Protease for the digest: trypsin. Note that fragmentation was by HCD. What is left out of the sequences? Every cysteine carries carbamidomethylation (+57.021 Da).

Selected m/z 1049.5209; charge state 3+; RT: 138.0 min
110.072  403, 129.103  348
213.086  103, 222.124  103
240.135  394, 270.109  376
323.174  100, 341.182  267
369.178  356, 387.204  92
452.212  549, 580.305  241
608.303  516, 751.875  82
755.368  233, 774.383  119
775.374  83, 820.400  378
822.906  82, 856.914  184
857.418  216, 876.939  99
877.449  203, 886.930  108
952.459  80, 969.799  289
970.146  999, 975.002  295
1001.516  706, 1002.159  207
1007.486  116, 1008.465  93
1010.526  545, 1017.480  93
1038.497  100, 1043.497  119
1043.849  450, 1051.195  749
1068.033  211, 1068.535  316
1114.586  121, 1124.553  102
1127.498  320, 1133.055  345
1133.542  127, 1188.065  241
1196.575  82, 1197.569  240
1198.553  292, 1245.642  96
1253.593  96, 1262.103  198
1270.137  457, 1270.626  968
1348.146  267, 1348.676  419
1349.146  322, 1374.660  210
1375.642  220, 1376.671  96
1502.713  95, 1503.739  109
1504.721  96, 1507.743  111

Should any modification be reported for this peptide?
Yes. To report: cyclisation to pyroglutamate on the N-terminus.

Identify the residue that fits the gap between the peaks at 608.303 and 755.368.
The residue mass of phenylalanine (F) is 147.068, which matches the gap of 147.065.

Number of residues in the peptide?
Length: 28 residues.

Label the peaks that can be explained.
110.07  Imm-H
129.10  y1-H2O
213.09  internal PD
222.12  b2-H2O
240.14  b2
270.11  internal PDG
341.18  internal KPD
369.18  b7-H2O^2
452.21  b4
580.31  a6
608.30  b6
751.88  y13^2
755.37  b7
774.38  y6
820.40  y14^2
822.91  b15^2
876.94  y15^2
886.93  b16^2
969.80  y26^3
975.00  y17^2
1001.52  y9
1008.47  b18-NH3^2
1010.53  y18^2
1043.50  precursor-H2O^3
1043.85  precursor-NH3^3
1068.03  y19^2
1068.54  y19^2 M+1
1114.59  y10
1127.50  b10
1188.07  y21-NH3^2
1196.58  y21^2
1198.55  b11
1245.64  y11
1270.14  y22^2
1348.15  y24^2
1374.66  y12
1376.67  b13-H2O
1502.71  y13
1507.74  b14

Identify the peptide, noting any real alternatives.
#1 [Gln->pyro-Glu]-QKPDGVFQEDAPVIHQEMIGGLRNNNEK - 0.99